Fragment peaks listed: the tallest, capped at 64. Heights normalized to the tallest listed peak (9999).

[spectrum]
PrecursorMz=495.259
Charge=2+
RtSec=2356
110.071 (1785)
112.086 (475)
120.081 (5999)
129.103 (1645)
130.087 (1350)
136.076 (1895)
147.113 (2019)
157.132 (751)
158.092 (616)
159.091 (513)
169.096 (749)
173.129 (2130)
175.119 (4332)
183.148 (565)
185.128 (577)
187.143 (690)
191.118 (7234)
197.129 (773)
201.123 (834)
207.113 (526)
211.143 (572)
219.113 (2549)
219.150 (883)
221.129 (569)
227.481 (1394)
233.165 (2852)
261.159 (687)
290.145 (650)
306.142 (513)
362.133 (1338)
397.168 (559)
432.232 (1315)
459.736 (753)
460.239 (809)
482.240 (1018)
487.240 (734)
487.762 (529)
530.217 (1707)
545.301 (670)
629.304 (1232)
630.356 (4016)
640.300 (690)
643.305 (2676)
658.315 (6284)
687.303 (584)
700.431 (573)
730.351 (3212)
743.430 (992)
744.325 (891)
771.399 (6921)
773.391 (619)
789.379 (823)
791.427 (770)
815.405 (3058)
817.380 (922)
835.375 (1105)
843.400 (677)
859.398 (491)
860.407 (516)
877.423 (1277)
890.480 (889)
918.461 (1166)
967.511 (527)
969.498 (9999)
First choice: AFIGFEGVK + a sodium ion in place of a proton (+21.982 Da) (site open) (prob. 90%)
Protein: Desmoplakin (DSP, E1BKT9)
Neutral mass: 988.503 Da
Peak identities: 120.081 [imm F], 129.103 [y1-H2O], 130.087 [y1-NH3], 147.113 [y1], 191.118 [a2], 219.113 [b2], 459.736 [y8++], 460.239 [y8++ isotope], 640.300 [y6-H2O], 658.315 [y6], 687.303 [b6], 744.325 [b7], 771.399 [y7], 815.405 [a8], 843.400 [b8], 918.461 [y8]

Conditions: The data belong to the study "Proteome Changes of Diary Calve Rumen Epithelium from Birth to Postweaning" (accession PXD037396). Sample origin: Bos taurus. Sample details: strain: Holstein; material: rumen epithelium. Protein digestion was performed with trypsin. The instrument in this experiment was Q Exactive HF; ions were fragmented by HCD.